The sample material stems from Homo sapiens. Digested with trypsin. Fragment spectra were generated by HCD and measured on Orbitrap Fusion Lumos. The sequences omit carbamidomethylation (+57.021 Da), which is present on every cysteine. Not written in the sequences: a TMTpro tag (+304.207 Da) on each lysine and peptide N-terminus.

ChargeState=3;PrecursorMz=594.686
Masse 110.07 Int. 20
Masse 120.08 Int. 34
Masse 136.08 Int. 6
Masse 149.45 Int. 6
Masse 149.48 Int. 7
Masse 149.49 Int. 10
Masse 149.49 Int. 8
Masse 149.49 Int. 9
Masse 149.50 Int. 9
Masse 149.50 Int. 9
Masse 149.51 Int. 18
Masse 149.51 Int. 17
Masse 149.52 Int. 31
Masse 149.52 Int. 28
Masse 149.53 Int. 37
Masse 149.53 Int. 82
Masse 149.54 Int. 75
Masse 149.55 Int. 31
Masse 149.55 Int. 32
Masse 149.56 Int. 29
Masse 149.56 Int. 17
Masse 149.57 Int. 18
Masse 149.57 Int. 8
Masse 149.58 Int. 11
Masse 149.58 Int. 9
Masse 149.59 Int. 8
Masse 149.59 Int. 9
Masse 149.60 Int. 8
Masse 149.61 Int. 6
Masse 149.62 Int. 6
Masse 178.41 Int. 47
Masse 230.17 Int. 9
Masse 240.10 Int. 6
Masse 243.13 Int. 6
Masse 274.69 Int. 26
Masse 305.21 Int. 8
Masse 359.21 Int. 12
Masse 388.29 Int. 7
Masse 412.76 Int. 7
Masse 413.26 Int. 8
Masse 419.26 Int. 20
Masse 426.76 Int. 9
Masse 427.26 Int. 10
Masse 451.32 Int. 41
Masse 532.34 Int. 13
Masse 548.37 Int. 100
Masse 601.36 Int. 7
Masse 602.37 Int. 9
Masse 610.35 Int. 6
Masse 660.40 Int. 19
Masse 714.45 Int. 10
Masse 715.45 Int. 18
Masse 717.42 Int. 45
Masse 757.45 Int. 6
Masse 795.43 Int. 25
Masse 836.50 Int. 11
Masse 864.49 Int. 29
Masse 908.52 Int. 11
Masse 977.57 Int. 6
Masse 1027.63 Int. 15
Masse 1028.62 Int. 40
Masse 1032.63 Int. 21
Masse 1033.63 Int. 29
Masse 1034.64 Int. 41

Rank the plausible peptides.
1. NLQGFLEQPK (high, 99%)

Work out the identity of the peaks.
451.32 y1, 548.37 y2, 274.69 y2++, 419.26 b1, 532.34 b2, 660.40 b3, 717.42 b4, 864.49 b5, 977.57 b6, 836.50 a5, 120.08 imm. F, 305.21 tag ion